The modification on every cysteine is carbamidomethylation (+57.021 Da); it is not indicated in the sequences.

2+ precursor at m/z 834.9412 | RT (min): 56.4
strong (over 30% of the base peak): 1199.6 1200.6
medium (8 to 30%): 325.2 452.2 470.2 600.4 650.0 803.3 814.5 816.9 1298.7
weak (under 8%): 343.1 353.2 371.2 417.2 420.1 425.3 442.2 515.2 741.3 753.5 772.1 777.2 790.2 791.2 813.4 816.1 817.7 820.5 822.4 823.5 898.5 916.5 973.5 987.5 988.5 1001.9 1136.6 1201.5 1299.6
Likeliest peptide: EAGIVPDAGSANAVLER, fairly high, 90%
Modifications: none; Elemental formula: C70H117N21O26; Calculated mass: 1667.8479 Da; Precursor neutral mass: 1667.868 Da; Residues the ladder does not order: E1-I4, P6-D7, G9-V14, L15-R17
What each peak is: 417.2 (y3 +LER), 916.5 (y9), 987.5 (y10 +A), 1199.6 (y12 +PD), 600.4 (y12++), 1298.7 (y13 +V), 650.0 (y13++), 371.2 (b4), 470.2 (b5 +V), 753.5 (b8 +PDA), 898.5 (y9-H2O), 353.2 (b4-H2O), 452.2 (b5-H2O), 1136.6 (b13-NH3), 343.1 (a4), 442.2 (a5), 988.5 (y10 iso1), 1200.6 (y12 iso1), 1299.6 (y13 iso1)

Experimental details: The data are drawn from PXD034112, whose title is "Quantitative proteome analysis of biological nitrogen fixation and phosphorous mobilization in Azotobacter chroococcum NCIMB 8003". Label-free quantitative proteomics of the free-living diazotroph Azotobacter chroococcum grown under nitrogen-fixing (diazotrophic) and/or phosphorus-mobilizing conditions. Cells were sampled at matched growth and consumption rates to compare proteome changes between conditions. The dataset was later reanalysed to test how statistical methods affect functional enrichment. Sample details: organism: Azotobacter chroococcum; strain: NCIMB 8003; material: cells. The protease used was trypsin. Acquisition: CID on Orbitrap Fusion. Low-resolution MS/MS; allow 0.5 m/z on fragment masses.